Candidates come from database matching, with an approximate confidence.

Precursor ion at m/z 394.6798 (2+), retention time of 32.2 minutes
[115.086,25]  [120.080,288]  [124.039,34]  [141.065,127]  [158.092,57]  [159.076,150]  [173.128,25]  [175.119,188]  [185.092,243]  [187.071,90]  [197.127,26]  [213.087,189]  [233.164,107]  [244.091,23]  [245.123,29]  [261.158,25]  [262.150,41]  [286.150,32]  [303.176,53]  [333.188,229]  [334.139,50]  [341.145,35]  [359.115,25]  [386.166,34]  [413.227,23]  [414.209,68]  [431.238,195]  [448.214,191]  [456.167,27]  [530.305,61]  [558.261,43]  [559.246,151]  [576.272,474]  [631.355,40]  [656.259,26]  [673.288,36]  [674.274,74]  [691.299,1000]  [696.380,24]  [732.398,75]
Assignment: PDQDASR
Match confidence: 0.99
Other candidates: none
Cleavages seen: 6 of 6
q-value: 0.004
Neutral mass: 787.345 Da
Termini: one end was not made by the enzyme
Fragment ions:
[115.086,25](unassigned)  [120.080,288](unassigned)  [124.039,34](unassigned)  [141.065,127](internal AS-H2O)  [158.092,57](y1-NH3)  [159.076,150](internal AS)  [173.128,25](unassigned)  [175.119,188](y1)  [185.092,243](a2)  [187.071,90](internal DA)  [197.127,26](unassigned)  [213.087,189](b2)  [233.164,107](unassigned)  [244.091,23](internal DQ)  [245.123,29](y2-NH3)  [261.158,25](unassigned)  [262.150,41](y2)  [286.150,32](unassigned)  [303.176,53](unassigned)  [333.188,229](y3)  [334.139,50](unassigned)  [341.145,35](b3)  [359.115,25](unassigned)  [386.166,34](precursor-NH3(2+))  [413.227,23](unassigned)  [414.209,68](unassigned)  [431.238,195](unassigned)  [448.214,191](y4)  [456.167,27](b4)  [530.305,61](unassigned)  [558.261,43](y5-H2O)  [559.246,151](y5-NH3)  [576.272,474](y5)  [631.355,40](unassigned)  [656.259,26](unassigned)  [673.288,36](y6-H2O)  [674.274,74](y6-NH3)  [691.299,1000](y6)  [696.380,24](unassigned)  [732.398,75](unassigned)

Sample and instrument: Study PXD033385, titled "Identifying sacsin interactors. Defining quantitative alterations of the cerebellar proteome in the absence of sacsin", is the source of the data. Organisms in this study: Homo sapiens and Mus musculus. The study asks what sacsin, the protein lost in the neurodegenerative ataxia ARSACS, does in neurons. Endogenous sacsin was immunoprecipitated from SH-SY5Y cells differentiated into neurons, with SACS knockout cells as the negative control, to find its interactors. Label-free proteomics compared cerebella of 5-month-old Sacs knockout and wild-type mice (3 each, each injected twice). The sample: strain: C57BL/6; material: cerebellum; genotype: wild type; extract: whole tissue lysate (8 M urea); method: Orbitrap Exploris 480. Protein digestion was performed with trypsin. Fragmentation type: HCD.